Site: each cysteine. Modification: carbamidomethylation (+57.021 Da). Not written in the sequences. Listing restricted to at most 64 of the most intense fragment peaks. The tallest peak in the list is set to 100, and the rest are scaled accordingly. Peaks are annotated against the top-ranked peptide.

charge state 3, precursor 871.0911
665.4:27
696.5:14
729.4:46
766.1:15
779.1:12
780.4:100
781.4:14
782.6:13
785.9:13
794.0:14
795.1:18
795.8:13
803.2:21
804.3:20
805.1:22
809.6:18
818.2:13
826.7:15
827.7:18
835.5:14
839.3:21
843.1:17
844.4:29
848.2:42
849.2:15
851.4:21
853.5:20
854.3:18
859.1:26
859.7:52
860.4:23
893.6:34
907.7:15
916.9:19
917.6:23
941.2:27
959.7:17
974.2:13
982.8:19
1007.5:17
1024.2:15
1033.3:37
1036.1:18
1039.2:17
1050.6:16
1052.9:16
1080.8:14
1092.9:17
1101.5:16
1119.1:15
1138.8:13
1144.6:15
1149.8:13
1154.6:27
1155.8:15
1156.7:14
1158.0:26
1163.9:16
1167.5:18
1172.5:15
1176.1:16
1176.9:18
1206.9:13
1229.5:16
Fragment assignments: 665.4 y6; 780.4 y7 +D; 893.6 y8 +I; 1007.5 y9 +N; 1154.6 y10 +F; 941.2 y15^2; 1033.3 y17^2 +LA; 1119.1 y19^2 +TA; 1176.1 y20^2 +N; 729.4 b12^2; 803.2 b13^2 +F; 859.7 b14^2 +N; 974.2 b16^2 +ID; 781.4 y7 M+1
Candidates:
1. LFNTALAERDYYFNIDGTNAFR - 99%
Chemical formula: C119H171N31O36 | Theoretical neutral mass: 2610.2503 Da | Matched intensity: 33% | Bonds covered: 9 of 21

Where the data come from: Species of origin: Staphylococcus aureus subsp. aureus str. Newman. Proteins were subjected to digestion with trypsin. Precursor fragmentation: CID. Fragments were measured at unit resolution, so match them within 0.5 m/z.